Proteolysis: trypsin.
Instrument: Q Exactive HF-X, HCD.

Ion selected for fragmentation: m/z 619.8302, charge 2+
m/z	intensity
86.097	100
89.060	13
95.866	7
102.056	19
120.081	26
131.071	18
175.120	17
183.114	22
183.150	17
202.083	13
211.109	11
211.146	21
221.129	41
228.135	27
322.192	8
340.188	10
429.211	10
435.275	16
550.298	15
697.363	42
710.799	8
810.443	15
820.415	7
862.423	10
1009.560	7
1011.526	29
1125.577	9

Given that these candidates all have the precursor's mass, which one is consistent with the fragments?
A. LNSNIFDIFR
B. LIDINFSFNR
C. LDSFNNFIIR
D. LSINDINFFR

Which one? A, LNSNIFDIFR.

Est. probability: 0.99
Labelled peaks: immonium L/I = 86.097; immonium F = 120.081; y(1) = 175.120; internal-NS = 202.083; b(2)-NH3 = 211.109; b(2) = 228.135; y(2) = 322.192; y(5)-H2O 2+ = 340.188; b(4) = 429.211; y(3) = 435.275; y(4) = 550.298; y(5) = 697.363; y(6) = 810.443; y(8) = 1011.526; y(9) = 1125.577